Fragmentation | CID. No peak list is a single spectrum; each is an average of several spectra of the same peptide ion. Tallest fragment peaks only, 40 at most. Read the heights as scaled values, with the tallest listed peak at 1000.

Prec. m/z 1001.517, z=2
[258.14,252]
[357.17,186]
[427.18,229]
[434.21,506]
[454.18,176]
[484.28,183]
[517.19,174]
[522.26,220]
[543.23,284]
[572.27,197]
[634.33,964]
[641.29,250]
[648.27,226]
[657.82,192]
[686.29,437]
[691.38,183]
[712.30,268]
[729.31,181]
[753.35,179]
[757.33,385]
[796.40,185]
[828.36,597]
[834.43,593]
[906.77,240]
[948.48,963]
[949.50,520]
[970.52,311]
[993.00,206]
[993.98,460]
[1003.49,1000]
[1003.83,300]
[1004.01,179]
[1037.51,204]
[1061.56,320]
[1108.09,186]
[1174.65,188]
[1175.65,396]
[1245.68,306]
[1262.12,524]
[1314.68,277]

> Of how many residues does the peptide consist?
Residues: 19.

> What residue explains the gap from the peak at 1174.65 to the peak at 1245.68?
The distance between the peaks is 71.03, which fits the residue mass of alanine (A), 71.04.

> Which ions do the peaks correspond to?
434.21 y3 +QMR, 634.33 y5 +TV, 834.43 y7 +TV, 948.48 y8 +N, 1061.56 y9 +L, 1174.65 y10 +L, 1245.68 y11 +A, 357.17 b4, 686.29 b7 +DVD, 828.36 b9 +AA, 454.18 b5-18, 258.14 a3

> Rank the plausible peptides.
* VADADVDAALLNTVTVQMR, probability 99%